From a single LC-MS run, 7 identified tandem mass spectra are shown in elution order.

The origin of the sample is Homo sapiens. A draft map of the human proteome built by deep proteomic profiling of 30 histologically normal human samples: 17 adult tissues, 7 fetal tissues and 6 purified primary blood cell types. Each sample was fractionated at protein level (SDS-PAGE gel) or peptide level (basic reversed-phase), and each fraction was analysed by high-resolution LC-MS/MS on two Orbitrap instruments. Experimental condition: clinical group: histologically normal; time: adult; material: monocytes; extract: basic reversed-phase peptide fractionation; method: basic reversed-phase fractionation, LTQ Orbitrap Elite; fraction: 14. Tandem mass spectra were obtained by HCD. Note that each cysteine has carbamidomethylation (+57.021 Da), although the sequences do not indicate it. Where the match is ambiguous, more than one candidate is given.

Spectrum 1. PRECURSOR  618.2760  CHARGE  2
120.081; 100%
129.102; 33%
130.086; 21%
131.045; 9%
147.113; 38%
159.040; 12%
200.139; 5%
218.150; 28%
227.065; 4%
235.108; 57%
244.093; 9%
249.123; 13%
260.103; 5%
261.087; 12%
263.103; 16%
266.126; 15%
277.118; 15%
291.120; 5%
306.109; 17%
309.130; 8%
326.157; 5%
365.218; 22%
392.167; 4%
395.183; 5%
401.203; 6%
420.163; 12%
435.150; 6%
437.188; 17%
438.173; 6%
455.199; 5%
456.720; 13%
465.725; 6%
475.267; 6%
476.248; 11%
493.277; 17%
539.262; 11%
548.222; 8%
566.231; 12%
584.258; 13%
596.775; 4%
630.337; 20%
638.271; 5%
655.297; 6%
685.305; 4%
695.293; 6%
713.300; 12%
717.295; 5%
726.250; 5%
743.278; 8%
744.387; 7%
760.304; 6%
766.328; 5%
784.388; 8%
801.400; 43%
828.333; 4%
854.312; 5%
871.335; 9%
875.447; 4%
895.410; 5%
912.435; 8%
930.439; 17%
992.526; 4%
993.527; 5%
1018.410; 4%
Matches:
* [Carbamyl]-DFEGNHQFAK [99%]
Mods: carbamylation on the N-terminus
Mass error: +0.6 ppm
Bonds covered: 8 of 9
Taxon: Homo sapiens
Precursor neutral mass: 1234.537 Da
Fragment assignments: 147.113: y1 | 218.150: y2 | 365.218: y3 | 493.277: y4 | 630.337: y5 | 801.400: y7 | 401.203: y7++ | 930.439: y8 | 465.725: y8++ | 539.262: y9++ | 159.040: b1 | 306.109: b2 | 435.150: b3 | 743.278: b6 | 871.335: b7 | 1018.410: b8 | 129.102: y1-H2O | 130.086: y1-NH3 | 200.139: y2-H2O | 475.267: y4-H2O | 476.248: y4-NH3 | 912.435: y8-H2O | 456.720: y8-H2O++ | 726.250: b6-NH3 | 854.312: b7-NH3 | 131.045: a1 | 249.123: int. FE-CO | 266.126: int. HQ | 277.118: int. FE | 309.130: int. GNH | 437.188: int. GNHQ | 438.173: int. EGNH | 120.081: immonium F

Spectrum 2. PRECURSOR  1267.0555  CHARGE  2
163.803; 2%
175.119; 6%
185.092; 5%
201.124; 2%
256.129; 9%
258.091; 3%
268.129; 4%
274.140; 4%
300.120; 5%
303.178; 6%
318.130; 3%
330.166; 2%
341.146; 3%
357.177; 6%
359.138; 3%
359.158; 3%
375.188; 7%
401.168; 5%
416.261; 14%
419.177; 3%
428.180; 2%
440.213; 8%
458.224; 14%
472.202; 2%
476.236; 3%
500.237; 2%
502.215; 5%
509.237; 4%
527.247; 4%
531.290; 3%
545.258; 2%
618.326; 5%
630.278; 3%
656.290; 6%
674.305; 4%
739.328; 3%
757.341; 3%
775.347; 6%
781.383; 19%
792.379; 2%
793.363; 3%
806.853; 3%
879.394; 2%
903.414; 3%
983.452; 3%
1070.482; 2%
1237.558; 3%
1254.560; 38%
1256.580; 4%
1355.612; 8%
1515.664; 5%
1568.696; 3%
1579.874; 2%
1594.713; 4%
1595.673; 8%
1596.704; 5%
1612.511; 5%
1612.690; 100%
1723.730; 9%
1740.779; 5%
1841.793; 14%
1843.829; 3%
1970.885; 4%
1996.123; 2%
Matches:
* SSVTTSETQPCTPSSSDYSDLQR [99%]
Mods: only the fixed ones
Mass error: +1.7 ppm
Bonds covered: 17 of 22
Taxon: Homo sapiens
Precursor neutral mass: 2532.096 Da
Fragment assignments: 175.119: y1 | 303.178: y2 | 416.261: y3 | 531.290: y4 | 618.326: y5 | 781.383: y6 | 983.452: y8 | 1070.482: y9 | 1254.560: y11 | 1355.612: y12 | 1515.664: y13 | 1612.690: y14 | 806.853: y14++ | 1740.779: y15 | 1841.793: y16 | 274.140: b3 | 375.188: b4 | 476.236: b5 | 793.363: b8 | 879.394: y7-NH3 | 1595.673: y14-NH3 | 1723.730: y15-NH3 | 256.129: b3-H2O | 357.177: b4-H2O | 458.224: b5-H2O | 545.258: b6-H2O | 674.305: b7-H2O | 775.347: b8-H2O | 903.414: b9-H2O | 185.092: int. PS | 201.124: int. VT | 258.091: int. PC | 300.120: int. TSE-H2O | 318.130: int. TSE | 341.146: int. ETQ-H2O | 359.138: int. PCT | 359.158: int. ETQ | 419.177: int. TTSE

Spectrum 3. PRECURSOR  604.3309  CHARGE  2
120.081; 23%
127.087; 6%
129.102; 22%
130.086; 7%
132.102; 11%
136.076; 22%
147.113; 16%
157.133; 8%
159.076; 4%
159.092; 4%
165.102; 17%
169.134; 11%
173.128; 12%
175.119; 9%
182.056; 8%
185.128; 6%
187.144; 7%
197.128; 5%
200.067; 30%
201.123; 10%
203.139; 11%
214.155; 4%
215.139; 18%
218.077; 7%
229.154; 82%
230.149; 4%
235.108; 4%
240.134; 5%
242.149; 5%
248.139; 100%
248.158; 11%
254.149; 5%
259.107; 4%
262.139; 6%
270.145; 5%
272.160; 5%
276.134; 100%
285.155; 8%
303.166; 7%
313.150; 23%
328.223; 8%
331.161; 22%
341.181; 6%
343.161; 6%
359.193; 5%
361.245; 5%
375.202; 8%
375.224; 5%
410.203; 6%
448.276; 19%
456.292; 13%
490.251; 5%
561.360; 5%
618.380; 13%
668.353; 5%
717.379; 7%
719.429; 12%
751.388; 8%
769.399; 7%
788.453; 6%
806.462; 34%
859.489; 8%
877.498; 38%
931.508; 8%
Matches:
* [Carbamyl]-SSLASTGLSLTK [99%]
Mods: carbamylation on the N-terminus
Mass error: +1.4 ppm
Bonds covered: 10 of 11
Taxon: Homo sapiens
Precursor neutral mass: 1206.647 Da
Fragment assignments: 147.113: y1 | 248.158: y2 | 361.245: y3 | 448.276: y4 | 561.360: y5 | 618.380: y6 | 719.429: y7 | 806.462: y8 | 877.498: y9 | 218.077: b2 | 331.161: b3 | 129.102: y1-H2O | 130.086: y1-NH3 | 230.149: y2-H2O | 788.453: y8-H2O | 859.489: y9-H2O | 200.067: b2-H2O | 313.150: b3-H2O | 303.166: a3 | 254.149: int. SLA-H2O | 272.160: int. SLA | 359.193: int. SLAS

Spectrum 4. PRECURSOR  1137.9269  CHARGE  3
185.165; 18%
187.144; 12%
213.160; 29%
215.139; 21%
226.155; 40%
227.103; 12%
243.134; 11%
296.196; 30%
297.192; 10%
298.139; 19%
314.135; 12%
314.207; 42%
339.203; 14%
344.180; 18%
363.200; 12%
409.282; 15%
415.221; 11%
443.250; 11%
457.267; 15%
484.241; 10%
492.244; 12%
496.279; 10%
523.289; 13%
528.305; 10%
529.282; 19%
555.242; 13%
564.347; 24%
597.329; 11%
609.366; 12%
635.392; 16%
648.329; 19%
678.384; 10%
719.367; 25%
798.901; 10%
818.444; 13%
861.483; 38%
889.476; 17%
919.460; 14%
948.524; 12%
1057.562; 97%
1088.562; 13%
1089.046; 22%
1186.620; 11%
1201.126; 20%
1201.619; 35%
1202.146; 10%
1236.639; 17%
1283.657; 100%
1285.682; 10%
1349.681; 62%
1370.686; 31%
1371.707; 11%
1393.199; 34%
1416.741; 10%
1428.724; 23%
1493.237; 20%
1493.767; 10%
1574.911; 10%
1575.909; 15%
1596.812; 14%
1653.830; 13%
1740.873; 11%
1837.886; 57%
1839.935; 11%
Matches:
* VLTLEASPEAPKPQLPSGPESPEPAAVAGVETSR [99%]
Mods: none
Mass error: +0.6 ppm
Bonds covered: 23 of 33
Taxon: Homo sapiens
Precursor neutral mass: 3410.759 Da
Fragment assignments: 363.200: y3 | 492.244: y4 | 648.329: y6 | 719.367: y7 | 818.444: y8 | 889.476: y9 | 1057.562: y11 | 529.282: y11++ | 1186.620: y12 | 1283.657: y13 | 1370.686: y14 | 1596.812: y16 | 798.901: y16++ | 1653.830: y17 | 1740.873: y18 | 1837.886: y19 | 919.460: y19++ | 1088.562: y22++ | 1201.126: y24++ | 1236.639: y25++ | 1349.681: y27++ | 1393.199: y28++ | 1428.724: y29++ | 1493.237: y30++ | 213.160: b2 | 314.207: b3 | 296.196: b3-H2O | 409.282: b4-H2O | 609.366: b6-H2O | 948.524: b19-NH3++ | 185.165: a2 | 187.144: int. LT-CO | 215.139: int. LT | 226.155: int. PK | 227.103: int. PE | 243.134: int. LE | 297.192: int. APK | 298.139: int. PEA | 314.135: int. SPE | 339.203: int. PQL | 344.180: int. TLE | 415.221: int. TLEA | 457.267: int. LTLE | 523.289: int. PEAPK | 555.242: int. PSGPES | 564.347: int. PKPQL | 1201.619: y24++ M+1

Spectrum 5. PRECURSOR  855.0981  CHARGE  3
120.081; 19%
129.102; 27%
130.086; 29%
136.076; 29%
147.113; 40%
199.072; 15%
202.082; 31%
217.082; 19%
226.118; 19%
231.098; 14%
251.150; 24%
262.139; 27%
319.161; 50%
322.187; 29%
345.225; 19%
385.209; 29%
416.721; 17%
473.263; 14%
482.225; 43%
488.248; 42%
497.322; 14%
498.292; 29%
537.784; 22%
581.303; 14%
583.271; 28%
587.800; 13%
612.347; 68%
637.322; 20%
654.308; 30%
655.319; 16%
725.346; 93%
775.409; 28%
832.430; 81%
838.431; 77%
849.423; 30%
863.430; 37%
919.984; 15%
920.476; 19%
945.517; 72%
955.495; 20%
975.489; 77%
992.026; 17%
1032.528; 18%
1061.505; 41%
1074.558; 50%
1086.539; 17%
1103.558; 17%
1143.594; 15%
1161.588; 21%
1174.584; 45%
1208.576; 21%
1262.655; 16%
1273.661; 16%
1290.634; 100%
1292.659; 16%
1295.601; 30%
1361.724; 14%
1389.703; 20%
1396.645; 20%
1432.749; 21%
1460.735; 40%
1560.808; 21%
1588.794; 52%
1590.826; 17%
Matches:
* RLVQDYGLESEVAQHLAATYGDK [99%]
Mods: none
Mass error: +0.4 ppm
Bonds covered: 19 of 22
Taxon: Homo sapiens
Precursor neutral mass: 2562.272 Da
Fragment assignments: 147.113: y1 | 262.139: y2 | 319.161: y3 | 482.225: y4 | 583.271: y5 | 654.308: y6 | 725.346: y7 | 838.431: y8 | 975.489: y9 | 488.248: y9++ | 1103.558: y10 | 1174.584: y11 | 587.800: y11++ | 1273.661: y12 | 497.322: b4 | 612.347: b5 | 775.409: b6 | 832.430: b7 | 416.721: b7++ | 945.517: b8 | 473.263: b8++ | 1074.558: b9 | 537.784: b9++ | 1161.588: b10 | 581.303: b10++ | 1290.634: b11 | 1389.703: b12 | 1460.735: b13 | 1588.794: b14 | 863.430: b15++ | 919.984: b16++ | 955.495: b17++ | 129.102: y1-H2O | 130.086: y1-NH3 | 1032.528: b19-H2O++ | 1432.749: a13 | 1560.808: a14 | 849.423: precursor-NH3+++ | 199.072: int. ES-H2O | 217.082: int. ES | 251.150: int. HL | 322.187: int. HLA | 136.076: immonium Y

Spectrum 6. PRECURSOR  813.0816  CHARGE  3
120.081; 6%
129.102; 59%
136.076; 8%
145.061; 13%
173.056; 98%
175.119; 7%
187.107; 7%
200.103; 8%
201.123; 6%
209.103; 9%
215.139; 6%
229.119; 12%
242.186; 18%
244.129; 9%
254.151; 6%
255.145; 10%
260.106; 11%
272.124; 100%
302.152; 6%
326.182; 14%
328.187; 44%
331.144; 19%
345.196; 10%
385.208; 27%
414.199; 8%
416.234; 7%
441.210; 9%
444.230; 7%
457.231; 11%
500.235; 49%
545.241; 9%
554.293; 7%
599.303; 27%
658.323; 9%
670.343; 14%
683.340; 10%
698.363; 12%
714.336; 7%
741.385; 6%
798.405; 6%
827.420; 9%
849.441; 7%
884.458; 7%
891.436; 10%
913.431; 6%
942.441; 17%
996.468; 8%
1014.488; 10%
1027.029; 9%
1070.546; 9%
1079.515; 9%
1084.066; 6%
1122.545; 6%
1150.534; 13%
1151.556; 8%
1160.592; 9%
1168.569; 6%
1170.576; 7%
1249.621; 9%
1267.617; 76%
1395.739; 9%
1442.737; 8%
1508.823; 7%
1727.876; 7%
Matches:
* [Carbamyl]-EVLDVAAGMIKPGVTTEEIDHAV [99%]
Mods: carbamylation on the N-terminus
Mass error: +1.0 ppm
Bonds covered: 19 of 22
Taxon: Homo sapiens
Precursor neutral mass: 2436.223 Da
Fragment assignments: 326.182: y3 | 441.210: y4 | 554.293: y5 | 683.340: y6 | 913.431: y8 | 1014.488: y9 | 1170.576: y11 | 1267.617: y12 | 1395.739: y13 | 698.363: y13++ | 1508.823: y14 | 884.458: y17++ | 1027.029: y20++ | 173.056: b1 | 272.124: b2 | 385.208: b3 | 500.235: b4 | 599.303: b5 | 670.343: b6 | 741.385: b7 | 798.405: b8 | 1160.592: b22++ | 996.468: y9-H2O | 1249.621: y12-H2O | 1151.556: b22-H2O++ | 145.061: a1 | 244.129: a2 | 200.103: int. AAG | 201.123: int. VT | 209.103: int. HA | 229.119: int. LD | 242.186: int. IK | 254.151: int. PGV | 260.106: int. AGM | 302.152: int. GMI | 328.187: int. VLD | 331.144: int. AAGM

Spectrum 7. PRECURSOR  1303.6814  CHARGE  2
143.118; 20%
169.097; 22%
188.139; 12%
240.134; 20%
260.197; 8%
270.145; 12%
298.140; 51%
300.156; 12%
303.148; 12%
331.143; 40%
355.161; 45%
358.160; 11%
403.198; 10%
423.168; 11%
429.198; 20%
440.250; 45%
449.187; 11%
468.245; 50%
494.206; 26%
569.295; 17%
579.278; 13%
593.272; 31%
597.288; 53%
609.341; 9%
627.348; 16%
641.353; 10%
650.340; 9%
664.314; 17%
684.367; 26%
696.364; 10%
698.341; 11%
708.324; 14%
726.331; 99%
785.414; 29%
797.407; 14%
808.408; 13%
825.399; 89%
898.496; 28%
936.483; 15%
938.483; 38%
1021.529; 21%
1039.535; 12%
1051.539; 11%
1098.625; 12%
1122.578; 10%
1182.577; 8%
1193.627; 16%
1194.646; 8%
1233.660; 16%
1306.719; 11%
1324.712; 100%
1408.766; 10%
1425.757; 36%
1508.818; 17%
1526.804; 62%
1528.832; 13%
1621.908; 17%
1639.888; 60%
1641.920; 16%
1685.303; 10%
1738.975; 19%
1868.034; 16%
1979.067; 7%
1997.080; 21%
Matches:
* [Carbamyl]-VPAEGLEEVLTTPETVLTGHTEKI [99%]
Mods: carbamylation on the N-terminus
Mass error: -0.2 ppm
Bonds covered: 12 of 23
Taxon: Homo sapiens
Precursor neutral mass: 2605.348 Da
Fragment assignments: 260.197: y2 | 627.348: y5 | 684.367: y6 | 785.414: y7 | 898.496: y8 | 1098.625: y10 | 1324.712: y12 | 1425.757: y13 | 1526.804: y14 | 1639.888: y15 | 1738.975: y16 | 240.134: b2 | 609.341: y5-H2O | 298.140: int. PAE | 300.156: int. EGL | 355.161: int. PAEG | 358.160: int. EEV | 429.198: int. EGLE | 468.245: int. PAEGL | 597.288: int. PAEGLE | 641.353: int. PETVLT